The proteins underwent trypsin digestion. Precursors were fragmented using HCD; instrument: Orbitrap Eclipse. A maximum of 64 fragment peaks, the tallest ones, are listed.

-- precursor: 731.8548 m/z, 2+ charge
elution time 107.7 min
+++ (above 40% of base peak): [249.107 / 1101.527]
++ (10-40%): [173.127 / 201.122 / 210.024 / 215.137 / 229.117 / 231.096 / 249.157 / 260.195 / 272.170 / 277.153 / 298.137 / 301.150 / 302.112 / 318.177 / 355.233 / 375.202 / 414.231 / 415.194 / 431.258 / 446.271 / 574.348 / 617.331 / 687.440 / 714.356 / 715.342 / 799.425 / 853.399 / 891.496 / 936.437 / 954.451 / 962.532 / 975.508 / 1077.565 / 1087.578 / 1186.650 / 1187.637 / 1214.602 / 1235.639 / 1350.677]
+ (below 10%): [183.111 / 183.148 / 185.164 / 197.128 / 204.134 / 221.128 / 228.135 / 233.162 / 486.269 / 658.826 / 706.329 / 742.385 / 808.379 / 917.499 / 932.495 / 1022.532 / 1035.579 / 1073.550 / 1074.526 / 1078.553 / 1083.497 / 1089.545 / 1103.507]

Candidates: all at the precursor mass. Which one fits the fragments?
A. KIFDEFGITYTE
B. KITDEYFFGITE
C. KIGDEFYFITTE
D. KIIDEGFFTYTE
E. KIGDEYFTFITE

E. Matches among the b and y ions: 2 for A, 3 for B, 4 for C, 2 for D and 7 for E.

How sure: 0.99
Fragment ions:
| m/z | ion |
|---|---|
| 231.096 | y2-H2O |
| 249.107 | y2 |
| 414.231 | b4 |
| 706.329 | b6 |
| 853.399 | b7 |
| 936.437 | b8-H2O |
| 954.451 | b8 |
| 1083.497 | b9-H2O |
| 1101.527 | b9 |
| 1214.602 | b10 |